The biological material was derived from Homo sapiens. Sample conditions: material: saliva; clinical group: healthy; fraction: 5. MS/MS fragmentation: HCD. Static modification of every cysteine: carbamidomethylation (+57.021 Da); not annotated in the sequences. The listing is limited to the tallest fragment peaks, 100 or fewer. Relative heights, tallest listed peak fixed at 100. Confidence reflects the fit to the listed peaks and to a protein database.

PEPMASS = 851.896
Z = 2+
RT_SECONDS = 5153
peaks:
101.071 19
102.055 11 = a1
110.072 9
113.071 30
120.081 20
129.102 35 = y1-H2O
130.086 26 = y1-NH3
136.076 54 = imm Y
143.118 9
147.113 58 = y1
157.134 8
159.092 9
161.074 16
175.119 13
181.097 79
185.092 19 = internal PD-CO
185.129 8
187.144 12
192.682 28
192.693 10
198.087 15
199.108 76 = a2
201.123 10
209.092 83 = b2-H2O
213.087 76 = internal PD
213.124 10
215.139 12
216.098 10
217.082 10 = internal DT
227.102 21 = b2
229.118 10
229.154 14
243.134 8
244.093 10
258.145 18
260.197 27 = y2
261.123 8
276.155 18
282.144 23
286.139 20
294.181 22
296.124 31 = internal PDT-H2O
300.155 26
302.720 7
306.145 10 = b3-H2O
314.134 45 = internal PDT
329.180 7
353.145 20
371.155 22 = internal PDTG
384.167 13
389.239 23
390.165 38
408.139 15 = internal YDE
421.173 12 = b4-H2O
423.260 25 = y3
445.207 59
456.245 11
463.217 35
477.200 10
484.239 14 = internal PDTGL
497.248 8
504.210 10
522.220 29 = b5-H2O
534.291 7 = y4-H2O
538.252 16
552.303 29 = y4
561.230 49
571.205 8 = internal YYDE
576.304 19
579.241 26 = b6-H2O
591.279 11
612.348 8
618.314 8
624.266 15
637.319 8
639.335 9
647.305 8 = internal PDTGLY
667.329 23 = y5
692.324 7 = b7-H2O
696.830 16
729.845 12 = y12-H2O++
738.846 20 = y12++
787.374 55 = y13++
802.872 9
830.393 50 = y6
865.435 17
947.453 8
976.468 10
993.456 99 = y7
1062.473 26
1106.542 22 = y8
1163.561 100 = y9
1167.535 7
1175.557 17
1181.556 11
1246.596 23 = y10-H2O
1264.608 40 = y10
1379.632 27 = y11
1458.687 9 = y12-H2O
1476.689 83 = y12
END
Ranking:
  EPPDTGLYYDEYLK - almost certain
PTMs: none; Chemical formula: C79H111N15O27; Species: Homo sapiens; Neutral mass: 1701.777 Da